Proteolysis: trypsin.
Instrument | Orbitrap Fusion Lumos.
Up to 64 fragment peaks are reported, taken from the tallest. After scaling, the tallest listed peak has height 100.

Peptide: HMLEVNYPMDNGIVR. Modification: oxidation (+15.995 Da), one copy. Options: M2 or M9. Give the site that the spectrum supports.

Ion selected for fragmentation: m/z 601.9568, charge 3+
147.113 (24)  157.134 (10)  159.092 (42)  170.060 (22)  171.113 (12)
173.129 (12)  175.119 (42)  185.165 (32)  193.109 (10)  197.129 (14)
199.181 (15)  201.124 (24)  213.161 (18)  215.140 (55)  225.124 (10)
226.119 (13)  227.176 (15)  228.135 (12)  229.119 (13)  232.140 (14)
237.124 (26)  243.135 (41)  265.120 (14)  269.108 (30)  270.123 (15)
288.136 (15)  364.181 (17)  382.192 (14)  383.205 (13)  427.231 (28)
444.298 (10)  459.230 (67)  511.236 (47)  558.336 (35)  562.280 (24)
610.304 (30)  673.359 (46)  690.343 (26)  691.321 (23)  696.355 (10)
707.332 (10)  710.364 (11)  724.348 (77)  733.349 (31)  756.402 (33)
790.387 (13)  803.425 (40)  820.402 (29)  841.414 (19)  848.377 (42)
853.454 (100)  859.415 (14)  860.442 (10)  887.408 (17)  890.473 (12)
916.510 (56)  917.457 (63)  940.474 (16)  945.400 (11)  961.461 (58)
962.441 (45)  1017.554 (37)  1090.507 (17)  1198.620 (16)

y8^2 at 459.230, b6 at 724.348 and y8 at 917.457: consistent with M9, not with M2. Site: M9. Peptide: HMLEVNYPM[Oxidation]DNGIVR.

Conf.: 0.99
Fragment matches: y1 at 175.119 | y4 at 444.298 | y5 at 558.336 | y6 at 673.359 | y7 at 820.402 | y8 at 917.457 | y8^2 at 459.230 | b2 at 269.108 | b3 at 382.192 | b4 at 511.236 | b5 at 610.304 | b6 at 724.348 | b7 at 887.408 | y7-CH4SO at 756.402 | y8-CH4SO at 853.454 | y8-CH4SO^2 at 427.231 | b3-H2O at 364.181 | a6 at 696.355 | a7 at 859.415